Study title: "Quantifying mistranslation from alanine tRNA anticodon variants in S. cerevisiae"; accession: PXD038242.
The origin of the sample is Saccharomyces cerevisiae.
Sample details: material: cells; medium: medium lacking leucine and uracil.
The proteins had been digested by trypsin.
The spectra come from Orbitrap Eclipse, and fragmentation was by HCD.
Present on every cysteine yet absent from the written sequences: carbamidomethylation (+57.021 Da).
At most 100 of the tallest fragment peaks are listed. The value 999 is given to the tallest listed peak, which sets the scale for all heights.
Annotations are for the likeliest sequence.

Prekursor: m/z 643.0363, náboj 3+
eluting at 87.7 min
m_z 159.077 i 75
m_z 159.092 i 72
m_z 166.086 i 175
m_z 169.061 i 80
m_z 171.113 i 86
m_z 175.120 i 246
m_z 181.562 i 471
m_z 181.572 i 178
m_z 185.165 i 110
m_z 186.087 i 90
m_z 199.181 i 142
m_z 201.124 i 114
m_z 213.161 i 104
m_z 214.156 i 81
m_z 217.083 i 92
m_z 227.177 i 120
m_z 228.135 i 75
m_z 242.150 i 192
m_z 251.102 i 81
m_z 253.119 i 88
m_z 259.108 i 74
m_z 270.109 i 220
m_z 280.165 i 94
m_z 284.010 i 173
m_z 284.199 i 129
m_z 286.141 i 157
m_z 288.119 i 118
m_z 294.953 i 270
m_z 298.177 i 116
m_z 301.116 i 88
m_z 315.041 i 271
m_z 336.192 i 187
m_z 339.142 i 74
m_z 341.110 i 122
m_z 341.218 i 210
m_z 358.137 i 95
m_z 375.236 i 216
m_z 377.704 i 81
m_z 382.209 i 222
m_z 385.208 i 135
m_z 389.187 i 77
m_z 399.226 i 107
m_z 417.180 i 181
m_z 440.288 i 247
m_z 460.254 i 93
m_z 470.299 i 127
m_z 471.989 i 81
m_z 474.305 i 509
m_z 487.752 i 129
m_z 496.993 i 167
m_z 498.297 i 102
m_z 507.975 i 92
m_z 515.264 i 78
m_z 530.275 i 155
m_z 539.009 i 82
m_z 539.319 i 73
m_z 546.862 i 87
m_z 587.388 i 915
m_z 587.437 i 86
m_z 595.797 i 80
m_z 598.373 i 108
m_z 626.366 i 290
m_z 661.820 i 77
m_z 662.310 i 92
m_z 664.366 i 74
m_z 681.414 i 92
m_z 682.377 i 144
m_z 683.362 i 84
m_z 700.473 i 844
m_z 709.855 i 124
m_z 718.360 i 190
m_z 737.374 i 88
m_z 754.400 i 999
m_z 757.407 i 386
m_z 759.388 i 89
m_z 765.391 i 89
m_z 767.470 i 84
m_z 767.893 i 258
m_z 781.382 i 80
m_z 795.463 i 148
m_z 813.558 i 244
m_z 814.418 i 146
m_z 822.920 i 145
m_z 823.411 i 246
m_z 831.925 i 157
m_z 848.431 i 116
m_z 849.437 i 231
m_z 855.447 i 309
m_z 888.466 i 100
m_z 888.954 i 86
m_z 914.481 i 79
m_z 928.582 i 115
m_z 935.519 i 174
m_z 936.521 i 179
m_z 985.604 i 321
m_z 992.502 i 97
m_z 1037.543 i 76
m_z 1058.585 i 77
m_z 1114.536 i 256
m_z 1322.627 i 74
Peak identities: 175.12: y1 +R, 375.24: y3 +SL, 474.31: y4 +V, 587.39: y5 +L, 700.47: y6 +I, 813.56: y7 +I, 928.58: y8 +D, 985.60: y9 +G, 341.22: b2 +K[Acetyl]K[Acetyl], 171.11: b2++, 440.29: b3 +V, 626.37: b4 +W, 757.41: b5 +M, 1114.54: b9, 598.37: a4, 286.14: internal GDI, 301.12: internal QGD, 358.14: internal GQGD, 399.23: internal GDII, 159.09: immonium W
Candidate peptides:
1) K[Acetyl]K[Acetyl]VWMGQGDIILVSLR (90%)
Bonds covered: 12 of 15 | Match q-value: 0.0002 | Source protein: Eukaryotic translation initiation factor 1A (TIF11, P38912) | Organism: Saccharomyces cerevisiae | Measured neutral mass: 1926.087 Da